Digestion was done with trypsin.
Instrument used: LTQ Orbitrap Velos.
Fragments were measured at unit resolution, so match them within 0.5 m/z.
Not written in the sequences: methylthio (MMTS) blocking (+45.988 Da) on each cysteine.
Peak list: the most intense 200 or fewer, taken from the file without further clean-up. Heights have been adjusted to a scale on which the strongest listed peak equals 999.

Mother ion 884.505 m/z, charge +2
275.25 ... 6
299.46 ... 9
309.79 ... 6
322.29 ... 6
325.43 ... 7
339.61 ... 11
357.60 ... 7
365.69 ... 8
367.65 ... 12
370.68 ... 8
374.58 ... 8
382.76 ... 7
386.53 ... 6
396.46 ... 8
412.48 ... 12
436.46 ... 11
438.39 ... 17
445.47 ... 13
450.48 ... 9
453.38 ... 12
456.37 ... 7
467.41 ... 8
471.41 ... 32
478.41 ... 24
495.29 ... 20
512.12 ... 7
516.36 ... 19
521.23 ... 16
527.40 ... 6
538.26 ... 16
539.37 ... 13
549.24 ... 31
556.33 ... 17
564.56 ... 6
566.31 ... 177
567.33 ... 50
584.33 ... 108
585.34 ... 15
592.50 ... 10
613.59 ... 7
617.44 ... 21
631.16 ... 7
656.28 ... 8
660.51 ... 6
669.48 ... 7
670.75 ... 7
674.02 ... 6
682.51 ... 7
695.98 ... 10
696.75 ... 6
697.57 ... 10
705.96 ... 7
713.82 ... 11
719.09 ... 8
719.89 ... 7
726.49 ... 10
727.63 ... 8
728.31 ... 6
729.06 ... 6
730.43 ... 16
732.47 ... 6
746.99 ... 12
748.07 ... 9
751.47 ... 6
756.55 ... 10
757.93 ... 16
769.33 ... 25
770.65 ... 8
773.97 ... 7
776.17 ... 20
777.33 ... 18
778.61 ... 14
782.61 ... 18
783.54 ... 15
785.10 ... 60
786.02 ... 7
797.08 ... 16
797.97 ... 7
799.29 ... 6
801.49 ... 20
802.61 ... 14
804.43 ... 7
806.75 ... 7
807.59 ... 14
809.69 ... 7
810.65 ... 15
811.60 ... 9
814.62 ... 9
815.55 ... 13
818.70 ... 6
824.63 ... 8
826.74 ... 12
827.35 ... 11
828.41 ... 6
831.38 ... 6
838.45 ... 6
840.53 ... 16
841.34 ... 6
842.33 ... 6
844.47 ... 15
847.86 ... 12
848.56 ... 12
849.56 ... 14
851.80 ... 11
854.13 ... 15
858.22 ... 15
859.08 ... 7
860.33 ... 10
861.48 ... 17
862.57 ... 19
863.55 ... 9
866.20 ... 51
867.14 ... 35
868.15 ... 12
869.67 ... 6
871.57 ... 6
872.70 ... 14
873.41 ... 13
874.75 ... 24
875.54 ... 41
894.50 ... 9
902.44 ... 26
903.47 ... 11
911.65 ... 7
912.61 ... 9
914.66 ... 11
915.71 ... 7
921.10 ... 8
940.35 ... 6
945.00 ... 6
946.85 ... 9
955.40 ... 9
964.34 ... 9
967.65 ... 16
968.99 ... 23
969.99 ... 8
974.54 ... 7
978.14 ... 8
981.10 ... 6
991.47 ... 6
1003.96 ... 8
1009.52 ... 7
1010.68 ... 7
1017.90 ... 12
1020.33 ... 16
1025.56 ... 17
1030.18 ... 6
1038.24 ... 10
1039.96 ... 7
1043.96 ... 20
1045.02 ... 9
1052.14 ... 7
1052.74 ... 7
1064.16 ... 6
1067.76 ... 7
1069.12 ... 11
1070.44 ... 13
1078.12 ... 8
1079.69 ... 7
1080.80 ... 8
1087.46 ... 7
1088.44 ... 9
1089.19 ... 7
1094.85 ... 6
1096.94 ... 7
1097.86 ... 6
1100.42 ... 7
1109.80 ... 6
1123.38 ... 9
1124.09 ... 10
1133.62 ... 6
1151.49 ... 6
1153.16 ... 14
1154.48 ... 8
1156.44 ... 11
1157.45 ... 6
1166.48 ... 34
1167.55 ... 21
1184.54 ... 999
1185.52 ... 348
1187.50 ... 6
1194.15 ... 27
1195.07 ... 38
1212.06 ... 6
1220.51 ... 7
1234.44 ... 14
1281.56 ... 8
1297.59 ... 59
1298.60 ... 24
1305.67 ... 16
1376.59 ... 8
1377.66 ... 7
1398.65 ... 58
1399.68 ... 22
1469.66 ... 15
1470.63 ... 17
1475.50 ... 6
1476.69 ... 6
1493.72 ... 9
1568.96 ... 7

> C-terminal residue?
K, lysine.

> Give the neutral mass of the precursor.
Result 1766.995 Da; calc: (m/z − 1.00728) × 2.

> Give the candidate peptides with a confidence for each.
1) AQVATIPNATALTAAVQK (99%)

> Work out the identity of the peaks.
y6+ at 617.44, y8+ at 801.49, y9+ at 902.44, y12+ at 1184.54, y13+ at 1297.59, y14+ at 1398.65, y16++ at 785.10, b6+ at 584.33, b9+ at 866.20, y10-H2O++ at 478.41, y12-H2O+ at 1166.48, b6-H2O+ at 566.31, prec-H2O++ at 875.54, b6+ M+1 at 585.34, b9+ M+1 at 867.14, y9+ M+1 at 903.47, y12+ M+1 at 1185.52, y13+ M+1 at 1298.60, y14+ M+1 at 1399.68

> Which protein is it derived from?
Uncharacterized protein (BEMITA_LOCUS6250, A0A9P0A9R8), residues 121 to 138.

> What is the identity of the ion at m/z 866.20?
That peak, m/z 866.20, is b9+: the first 9 residues (AQVATIPNA), charge 1+.